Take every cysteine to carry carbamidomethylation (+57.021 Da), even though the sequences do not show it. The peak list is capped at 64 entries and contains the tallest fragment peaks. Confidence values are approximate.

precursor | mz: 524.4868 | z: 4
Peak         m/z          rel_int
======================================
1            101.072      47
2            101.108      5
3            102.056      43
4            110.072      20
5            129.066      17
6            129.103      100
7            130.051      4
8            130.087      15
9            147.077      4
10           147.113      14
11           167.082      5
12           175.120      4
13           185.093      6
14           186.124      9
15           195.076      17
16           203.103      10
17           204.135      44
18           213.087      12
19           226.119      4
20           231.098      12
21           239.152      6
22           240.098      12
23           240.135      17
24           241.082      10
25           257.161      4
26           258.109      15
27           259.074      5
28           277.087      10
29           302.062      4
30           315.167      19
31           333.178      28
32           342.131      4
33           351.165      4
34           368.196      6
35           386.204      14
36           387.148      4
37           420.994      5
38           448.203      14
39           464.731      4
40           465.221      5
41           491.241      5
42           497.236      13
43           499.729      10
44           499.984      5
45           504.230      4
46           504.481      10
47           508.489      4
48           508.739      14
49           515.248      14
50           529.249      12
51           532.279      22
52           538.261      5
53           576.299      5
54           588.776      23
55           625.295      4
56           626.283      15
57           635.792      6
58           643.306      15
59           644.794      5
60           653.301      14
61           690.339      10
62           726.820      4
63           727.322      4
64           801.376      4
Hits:
#1 KQEEQM(+15.99)ETEQQNKDEGK (99%)
PTMs: oxidation on M6; Formula: C82H135N25O37S; Monoisotopic mass: 2093.9171 Da; Mass error: +0.5 ppm; Bond coverage: 13 of 16; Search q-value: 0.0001; Taxon: Homo sapiens; Measured neutral mass: 2093.918 Da; Order not fixed by the main ion series: K1-Q2, E9-Q11
Interpreted peaks: y1 at 147.113; y2 at 204.135; y3 at 333.178; y4 at 448.203; y5 at 576.299; y6 at 690.339; y9^2 at 538.261; y10^2 at 588.776; y11^2 at 653.301; y12^2 at 726.820; b2 at 257.161; b3 at 386.204; b4 at 515.248; b5 at 643.306; y1-H2O at 129.103; y1-NH3 at 130.087; y2-H2O at 186.124; y3-H2O at 315.167; y7-NH3 at 801.376; y8-H2O^2 at 464.731; y8-NH3^2 at 465.221; y9-H2O^2 at 529.249; b2-H2O at 239.152; b2-NH3 at 240.135; b3-H2O at 368.196; b3-NH3^2 at 185.093; b4-H2O at 497.236; b5-H2O at 625.295; b5-NH3 at 626.283; a1 at 101.108; prec-CH4SO^4 at 508.489; int(ET-CO) at 203.103; int(ET-H2O) at 213.087; int(ET) at 231.098; int(QE-H2O) at 240.098; int(QE) at 258.109; int(M(+15.99)E-H2O) at 259.074; int(M(+15.99)E) at 277.087; Q immonium at 101.072; E immonium at 102.056; y12^2 13C at 727.322

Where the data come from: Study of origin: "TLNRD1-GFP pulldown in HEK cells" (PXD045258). This one is from Homo sapiens. Recorded for this sample: strain: HEK293T; material: cell lysate; genotype: transient expression of GFP-TLNRD1; treatment: GFP-TLNRD1 bait; medium: DMEM with 10% fetal bovine serum; extract: GFP-Trap pulldown. Protease: trypsin. Fragmentation was carried out by HCD, with Orbitrap Fusion Lumos as the instrument.